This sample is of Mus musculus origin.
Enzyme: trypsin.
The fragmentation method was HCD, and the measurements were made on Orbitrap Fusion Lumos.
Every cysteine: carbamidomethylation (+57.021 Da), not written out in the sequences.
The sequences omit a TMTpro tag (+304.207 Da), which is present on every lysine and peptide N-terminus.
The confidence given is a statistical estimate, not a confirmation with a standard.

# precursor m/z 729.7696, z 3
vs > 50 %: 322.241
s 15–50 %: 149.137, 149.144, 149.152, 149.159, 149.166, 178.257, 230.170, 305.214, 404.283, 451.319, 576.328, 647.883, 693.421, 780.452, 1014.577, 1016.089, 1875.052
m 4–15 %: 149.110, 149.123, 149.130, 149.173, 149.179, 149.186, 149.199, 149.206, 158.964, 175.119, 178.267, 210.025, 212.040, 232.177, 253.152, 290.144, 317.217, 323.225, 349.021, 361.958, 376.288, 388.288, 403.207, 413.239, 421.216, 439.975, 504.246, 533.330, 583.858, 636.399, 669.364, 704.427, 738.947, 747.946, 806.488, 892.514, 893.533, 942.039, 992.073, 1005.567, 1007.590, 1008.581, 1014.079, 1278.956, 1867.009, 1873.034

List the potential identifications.
VGDKGTQLSGGQK [confident]

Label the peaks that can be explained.
305.214,intact tag
376.288,a1
404.283,b1
451.319,y1
533.330,b5++
576.328,b3
583.858,b6++
636.399,y3
647.883,b7++
693.421,y4
704.427,b8++
747.946,b9++
780.452,y5
806.488,y10++
892.514,y12++
893.533,y6

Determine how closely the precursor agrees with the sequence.
The mass error is +1.3 ppm, as the calculated m/z is 729.7686.

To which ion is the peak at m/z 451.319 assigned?
The ion y1 accounts for m/z 451.319: the last residue (K), charge 1+.

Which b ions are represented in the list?
b1, b3, b5, b6, b7, b8 and b9.

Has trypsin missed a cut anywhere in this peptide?
The count is 1, after K4.